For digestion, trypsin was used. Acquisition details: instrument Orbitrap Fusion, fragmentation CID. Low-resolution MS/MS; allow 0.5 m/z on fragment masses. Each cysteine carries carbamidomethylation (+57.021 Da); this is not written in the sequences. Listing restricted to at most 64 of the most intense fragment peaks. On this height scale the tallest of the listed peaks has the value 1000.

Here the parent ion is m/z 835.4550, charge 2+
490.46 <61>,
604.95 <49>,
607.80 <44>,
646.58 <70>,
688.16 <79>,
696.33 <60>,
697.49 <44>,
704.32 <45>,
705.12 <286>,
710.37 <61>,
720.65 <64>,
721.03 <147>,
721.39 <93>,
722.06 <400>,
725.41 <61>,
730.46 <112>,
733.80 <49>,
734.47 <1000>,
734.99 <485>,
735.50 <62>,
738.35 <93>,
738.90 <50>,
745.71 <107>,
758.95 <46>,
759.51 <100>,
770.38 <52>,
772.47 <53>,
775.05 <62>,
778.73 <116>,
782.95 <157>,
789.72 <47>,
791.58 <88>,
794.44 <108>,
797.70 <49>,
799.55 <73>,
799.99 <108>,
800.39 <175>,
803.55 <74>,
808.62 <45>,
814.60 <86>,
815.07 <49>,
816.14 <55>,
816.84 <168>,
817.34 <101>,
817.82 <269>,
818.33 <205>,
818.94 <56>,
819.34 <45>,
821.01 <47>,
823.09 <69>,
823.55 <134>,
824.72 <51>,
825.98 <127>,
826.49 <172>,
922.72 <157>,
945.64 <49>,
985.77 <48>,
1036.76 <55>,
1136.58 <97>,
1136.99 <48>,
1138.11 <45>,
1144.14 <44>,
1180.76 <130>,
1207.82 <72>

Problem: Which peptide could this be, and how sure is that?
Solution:
1. SDPYATIYIRPVFK: 99%

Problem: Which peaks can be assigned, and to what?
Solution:
- y4, 490.46
- y5, 646.58
- b7-H2O, 730.46
- y12++, 734.47
- y6, 759.51
- precursor-H2O++, 826.49
- y7, 922.72
- y9, 1136.58
- b10, 1180.76
- y10, 1207.82

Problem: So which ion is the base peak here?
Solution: That peak, m/z 734.47, is y12++: the last 12 residues (PYATIYIRPVFK), charge 2+.

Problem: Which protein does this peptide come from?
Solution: Calcium-dependent lipid-binding protein (CLB, Q9LEX1), residues 284 to 297 (other genes whose proteins hold it: 2).